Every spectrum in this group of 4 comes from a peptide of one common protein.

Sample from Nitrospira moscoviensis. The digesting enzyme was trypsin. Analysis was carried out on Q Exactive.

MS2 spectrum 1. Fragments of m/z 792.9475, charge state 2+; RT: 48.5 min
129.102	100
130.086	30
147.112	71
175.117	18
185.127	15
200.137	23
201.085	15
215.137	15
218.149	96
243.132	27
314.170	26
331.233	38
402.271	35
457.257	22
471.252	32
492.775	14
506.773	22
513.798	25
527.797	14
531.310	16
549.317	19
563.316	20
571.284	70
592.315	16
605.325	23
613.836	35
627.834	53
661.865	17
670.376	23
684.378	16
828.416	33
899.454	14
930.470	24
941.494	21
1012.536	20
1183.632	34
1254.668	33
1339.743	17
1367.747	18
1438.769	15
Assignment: VAREDKEILEALAK
Probability: 0.99
Competing matches: n/a
Ion assignments:
- 147.112: y1
- 218.149: y2
- 331.233: y3
- 402.271: y4
- 531.310: y5
- 571.284: b5
- 828.416: b7
- 941.494: b8
- 471.252: b8 2+
- 527.797: b9 2+
- 1183.632: b10
- 592.315: b10 2+
- 1254.668: b11
- 627.834: b11 2+
- 1367.747: b12
- 684.378: b12 2+
- 1438.769: b13
- 129.102: y1-H2O
- 130.086: y1-NH3
- 200.137: y2-H2O
- 1339.743: a12
- 185.127: int(AL)
- 201.085: int(EA)
- 215.137: int(EI-CO)
- 243.132: int(EI)
- 314.170: int(LEA)

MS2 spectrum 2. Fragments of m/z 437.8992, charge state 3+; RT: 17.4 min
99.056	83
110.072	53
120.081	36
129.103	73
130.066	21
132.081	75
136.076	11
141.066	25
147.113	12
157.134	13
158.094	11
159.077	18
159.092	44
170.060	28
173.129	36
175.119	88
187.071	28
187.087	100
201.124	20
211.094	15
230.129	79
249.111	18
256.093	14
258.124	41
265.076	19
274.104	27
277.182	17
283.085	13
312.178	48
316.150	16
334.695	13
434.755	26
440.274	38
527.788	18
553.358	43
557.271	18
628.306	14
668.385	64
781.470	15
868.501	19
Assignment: AWADSLDLKHR
Probability: 0.99
Competing matches: n/a
Ion assignments:
- 175.119: y1
- 312.178: y2
- 440.274: y3
- 553.358: y4
- 277.182: y4 2+
- 668.385: y5
- 334.695: y5 2+
- 781.470: y6
- 868.501: y7
- 434.755: y7 2+
- 527.788: y9 2+
- 258.124: b2
- 158.094: y1-NH3
- 230.129: a2
- 159.077: int(AD-CO)
- 173.129: int(SL-CO)
- 187.071: int(AD)
- 201.124: int(SL)
- 256.093: int(ADS-H2O)
- 274.104: int(ADS)
- 316.150: int(DSL)
- 110.072: immonium H
- 159.092: immonium W

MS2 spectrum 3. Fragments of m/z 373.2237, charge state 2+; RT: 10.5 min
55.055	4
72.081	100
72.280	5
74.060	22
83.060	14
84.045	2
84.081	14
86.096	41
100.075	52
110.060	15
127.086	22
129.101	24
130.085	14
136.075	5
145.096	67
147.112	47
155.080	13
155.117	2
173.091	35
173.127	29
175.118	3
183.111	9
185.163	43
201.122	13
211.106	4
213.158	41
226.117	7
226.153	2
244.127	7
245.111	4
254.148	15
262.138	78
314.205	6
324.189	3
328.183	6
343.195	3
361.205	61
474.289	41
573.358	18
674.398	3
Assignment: ATVIVDK
Probability: 0.99
Competing matches: n/a
Ion assignments:
- 147.112: y1
- 262.138: y2
- 361.205: y3
- 474.289: y4
- 573.358: y5
- 674.398: y6
- 173.091: b2
- 129.101: y1-H2O
- 130.085: y1-NH3
- 244.127: y2-H2O
- 245.111: y2-NH3
- 343.195: y3-H2O
- 155.080: b2-H2O
- 254.148: b3-H2O
- 145.096: a2
- 173.127: int(TV-CO)
- 183.111: int(TV-H2O)
- 185.163: int(VI-CO)
- 201.122: int(TV)
- 213.158: int(VI)
- 314.205: int(TVI)
- 328.183: int(IVD)
- 72.081: immonium V
- 74.060: immonium T
- 84.081: immonium K-NH3
- 86.096: immonium L/I

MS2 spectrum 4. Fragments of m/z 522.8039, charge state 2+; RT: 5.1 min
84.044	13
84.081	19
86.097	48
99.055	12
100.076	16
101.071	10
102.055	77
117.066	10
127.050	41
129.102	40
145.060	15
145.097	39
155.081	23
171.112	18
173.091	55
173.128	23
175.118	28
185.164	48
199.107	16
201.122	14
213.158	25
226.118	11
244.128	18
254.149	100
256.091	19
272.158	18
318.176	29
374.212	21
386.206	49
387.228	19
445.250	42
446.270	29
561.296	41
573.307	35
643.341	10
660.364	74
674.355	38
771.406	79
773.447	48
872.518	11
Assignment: ATVIVDKNGK
Probability: 0.99
Competing matches: n/a
Ion assignments:
- 318.176: y3
- 446.270: y4
- 561.296: y5
- 660.364: y6
- 773.447: y7
- 387.228: y7 2+
- 872.518: y8
- 173.091: b2
- 272.158: b3
- 129.102: y1-H2O
- 643.341: y6-NH3
- 155.081: b2-H2O
- 254.149: b3-H2O
- 145.097: a2
- 173.128: int(TV-CO)
- 185.164: int(VI-CO)
- 201.122: int(TV)
- 213.158: int(VI)
- 244.128: int(DK)
- 84.081: immonium K-NH3
- 86.097: immonium L/I

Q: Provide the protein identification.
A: Peroxiredoxin (bcp2, A0A0K2GIB3).

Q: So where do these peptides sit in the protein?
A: AWADSLDLKHR (85-95), ATVIVDK (121-127), ATVIVDKNGK (121-130), VAREDKEILEALAK (141-154).

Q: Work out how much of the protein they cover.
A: Coverage 22% (35/156 residues).